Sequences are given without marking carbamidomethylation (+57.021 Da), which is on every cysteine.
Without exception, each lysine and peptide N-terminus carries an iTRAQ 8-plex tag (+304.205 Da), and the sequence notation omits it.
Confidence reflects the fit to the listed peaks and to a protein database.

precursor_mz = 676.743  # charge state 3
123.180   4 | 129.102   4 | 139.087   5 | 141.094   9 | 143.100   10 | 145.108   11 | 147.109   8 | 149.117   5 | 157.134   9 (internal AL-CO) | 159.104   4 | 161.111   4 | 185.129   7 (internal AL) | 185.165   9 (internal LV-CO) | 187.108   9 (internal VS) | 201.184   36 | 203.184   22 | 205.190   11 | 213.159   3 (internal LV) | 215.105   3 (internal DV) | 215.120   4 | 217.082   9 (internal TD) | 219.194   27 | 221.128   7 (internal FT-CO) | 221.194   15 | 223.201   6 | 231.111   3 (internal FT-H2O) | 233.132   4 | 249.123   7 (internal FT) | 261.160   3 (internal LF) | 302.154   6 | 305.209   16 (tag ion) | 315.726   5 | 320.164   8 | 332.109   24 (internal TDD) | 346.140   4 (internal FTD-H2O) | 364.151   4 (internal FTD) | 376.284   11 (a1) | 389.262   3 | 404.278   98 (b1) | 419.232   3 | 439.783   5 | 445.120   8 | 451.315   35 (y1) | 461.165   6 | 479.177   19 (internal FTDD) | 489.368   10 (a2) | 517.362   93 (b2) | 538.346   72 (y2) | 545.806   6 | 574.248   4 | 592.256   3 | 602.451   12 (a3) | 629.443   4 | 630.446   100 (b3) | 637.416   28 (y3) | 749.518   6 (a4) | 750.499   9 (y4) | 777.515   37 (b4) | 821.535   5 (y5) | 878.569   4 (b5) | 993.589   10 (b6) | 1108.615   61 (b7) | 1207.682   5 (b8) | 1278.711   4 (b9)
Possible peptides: {"VLLFTDDVALVSK": "very high"}
Modifications: only the fixed ones; Formula: C80[13C]14H158N20[15N]2O26; Calculated monoisotopic mass: 2027.2128 Da; Explained intensity: 75%; Bonds covered: 12 of 12; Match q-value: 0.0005; Protein match: Vacuolar protein sorting 13 homolog C (Vps13c, A0A8I5ZMR7); Protein positions: 3033-3045; Stretches of unproven order: none

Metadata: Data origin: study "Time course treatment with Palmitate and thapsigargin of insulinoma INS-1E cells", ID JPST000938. Sampled organism(s): Rattus rattus. Recorded for this sample: material: INS-1E insulinoma cells; strain: INS-1E. The proteins had been digested by trypsin. Fragmentation: HCD; instrument: LTQ Orbitrap Velos.